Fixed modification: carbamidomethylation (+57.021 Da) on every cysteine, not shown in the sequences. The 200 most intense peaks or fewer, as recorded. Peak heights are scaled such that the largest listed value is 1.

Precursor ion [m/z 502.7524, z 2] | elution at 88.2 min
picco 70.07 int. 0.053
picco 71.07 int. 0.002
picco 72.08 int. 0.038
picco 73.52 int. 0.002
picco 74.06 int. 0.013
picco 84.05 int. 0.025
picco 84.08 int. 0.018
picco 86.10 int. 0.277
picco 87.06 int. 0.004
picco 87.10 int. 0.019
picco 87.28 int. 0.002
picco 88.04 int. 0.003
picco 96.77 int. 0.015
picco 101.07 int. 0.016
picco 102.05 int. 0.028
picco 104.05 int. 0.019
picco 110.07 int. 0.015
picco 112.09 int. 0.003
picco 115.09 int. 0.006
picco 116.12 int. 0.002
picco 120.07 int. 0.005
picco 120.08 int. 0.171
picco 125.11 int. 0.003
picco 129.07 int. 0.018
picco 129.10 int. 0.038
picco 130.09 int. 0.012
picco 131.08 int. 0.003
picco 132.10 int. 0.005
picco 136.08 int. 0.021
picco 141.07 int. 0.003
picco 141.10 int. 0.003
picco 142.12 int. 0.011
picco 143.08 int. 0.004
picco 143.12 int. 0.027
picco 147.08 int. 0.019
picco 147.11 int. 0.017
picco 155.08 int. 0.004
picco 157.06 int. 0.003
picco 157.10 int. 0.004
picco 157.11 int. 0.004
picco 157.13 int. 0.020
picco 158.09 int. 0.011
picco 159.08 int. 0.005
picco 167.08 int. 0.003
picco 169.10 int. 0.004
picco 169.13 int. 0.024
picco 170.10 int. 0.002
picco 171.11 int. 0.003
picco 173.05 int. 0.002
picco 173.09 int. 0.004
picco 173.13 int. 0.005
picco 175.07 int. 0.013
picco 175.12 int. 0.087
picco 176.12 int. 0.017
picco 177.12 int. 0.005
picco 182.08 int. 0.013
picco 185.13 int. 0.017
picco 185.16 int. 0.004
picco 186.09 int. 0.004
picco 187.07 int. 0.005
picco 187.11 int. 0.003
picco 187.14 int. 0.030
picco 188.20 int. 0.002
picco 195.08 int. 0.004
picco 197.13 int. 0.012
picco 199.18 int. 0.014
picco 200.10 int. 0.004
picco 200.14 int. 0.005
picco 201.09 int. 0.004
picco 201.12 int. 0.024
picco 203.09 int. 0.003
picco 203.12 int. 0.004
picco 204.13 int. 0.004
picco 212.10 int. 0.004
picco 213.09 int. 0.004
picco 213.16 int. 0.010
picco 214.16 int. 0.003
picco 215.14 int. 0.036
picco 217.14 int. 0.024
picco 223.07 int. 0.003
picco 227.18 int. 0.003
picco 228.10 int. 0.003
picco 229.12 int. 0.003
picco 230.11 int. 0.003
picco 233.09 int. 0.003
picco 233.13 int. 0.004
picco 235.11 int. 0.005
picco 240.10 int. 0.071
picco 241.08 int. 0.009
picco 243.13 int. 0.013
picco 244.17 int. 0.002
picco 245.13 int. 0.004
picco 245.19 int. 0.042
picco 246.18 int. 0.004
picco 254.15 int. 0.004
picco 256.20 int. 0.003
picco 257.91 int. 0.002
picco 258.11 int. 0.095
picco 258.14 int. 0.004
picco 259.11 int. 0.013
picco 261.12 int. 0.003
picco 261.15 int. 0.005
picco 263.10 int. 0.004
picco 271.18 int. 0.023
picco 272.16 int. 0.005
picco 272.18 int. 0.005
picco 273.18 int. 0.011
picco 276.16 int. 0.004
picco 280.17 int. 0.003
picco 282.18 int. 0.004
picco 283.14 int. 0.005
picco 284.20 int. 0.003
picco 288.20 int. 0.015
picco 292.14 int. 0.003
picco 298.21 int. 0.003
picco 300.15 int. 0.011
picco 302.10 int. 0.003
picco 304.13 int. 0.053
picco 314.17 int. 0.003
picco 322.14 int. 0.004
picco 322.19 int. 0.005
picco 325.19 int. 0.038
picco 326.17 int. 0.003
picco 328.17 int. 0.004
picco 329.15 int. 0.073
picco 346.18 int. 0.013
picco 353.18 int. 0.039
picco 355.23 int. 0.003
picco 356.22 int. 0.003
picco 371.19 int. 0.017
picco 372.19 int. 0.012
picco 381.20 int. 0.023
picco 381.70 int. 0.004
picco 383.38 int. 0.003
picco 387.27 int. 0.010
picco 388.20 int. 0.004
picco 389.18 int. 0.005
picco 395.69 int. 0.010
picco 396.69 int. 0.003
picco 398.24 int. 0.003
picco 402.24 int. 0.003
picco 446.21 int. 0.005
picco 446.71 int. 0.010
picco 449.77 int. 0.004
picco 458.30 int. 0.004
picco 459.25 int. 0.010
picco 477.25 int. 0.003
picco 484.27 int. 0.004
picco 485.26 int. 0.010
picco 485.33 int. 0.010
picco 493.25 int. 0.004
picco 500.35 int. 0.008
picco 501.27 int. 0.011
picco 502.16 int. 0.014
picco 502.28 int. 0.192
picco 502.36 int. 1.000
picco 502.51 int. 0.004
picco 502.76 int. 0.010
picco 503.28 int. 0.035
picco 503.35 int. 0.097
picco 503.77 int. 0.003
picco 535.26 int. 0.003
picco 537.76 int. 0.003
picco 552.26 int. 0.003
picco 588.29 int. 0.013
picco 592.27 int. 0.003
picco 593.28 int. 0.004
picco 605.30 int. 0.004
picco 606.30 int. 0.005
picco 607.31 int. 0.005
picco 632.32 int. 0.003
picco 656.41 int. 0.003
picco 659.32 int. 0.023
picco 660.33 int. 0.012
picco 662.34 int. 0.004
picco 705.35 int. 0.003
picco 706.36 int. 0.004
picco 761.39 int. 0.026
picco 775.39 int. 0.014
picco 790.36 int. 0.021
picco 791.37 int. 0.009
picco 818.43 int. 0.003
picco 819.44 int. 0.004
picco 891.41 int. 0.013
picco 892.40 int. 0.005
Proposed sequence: LTMAEHFR
Confidence in the match: 0.99
Other candidates: none found
Chemical formula: C44H69N13O12S
Theoretical neutral mass: 1003.4909 Da
Error: -0.7 ppm
Explained intensity: 24%
Bond coverage: 7 of 7
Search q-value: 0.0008
Observed mass: 1003.490 Da
Fragment matches: immonium L/I at 86.10, immonium F at 120.08, y(1) at 175.12, b(2) at 215.14, a(2) at 187.14, immonium E at 102.05, immonium E-H2O at 84.05, y(5) at 659.32, y(6) at 790.36, immonium M at 104.05, immonium L/I M+1 at 87.10, y(1) M+1 at 176.12, immonium H at 110.07, immonium T at 74.06, y(4) at 588.29, b(3) at 346.18, y(7) at 891.41, y(5) M+1 at 660.33, b(2)-H2O at 197.13, y(1)-NH3 at 158.09, y(6) 2+ at 395.69, y(3) at 459.25, y(6) M+1 at 791.37, y(2) at 322.19, y(7) 2+ at 446.21, b(3)-H2O at 328.17, y(1)-H2O at 157.11, immonium R-NH3 at 112.09

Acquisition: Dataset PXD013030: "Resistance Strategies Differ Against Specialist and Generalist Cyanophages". Recorded for this sample: organism: Synechococcus; treatment: cyanophage infection. The protein sample was treated with trypsin for digestion. Data were collected with HCD fragmentation on Q Exactive.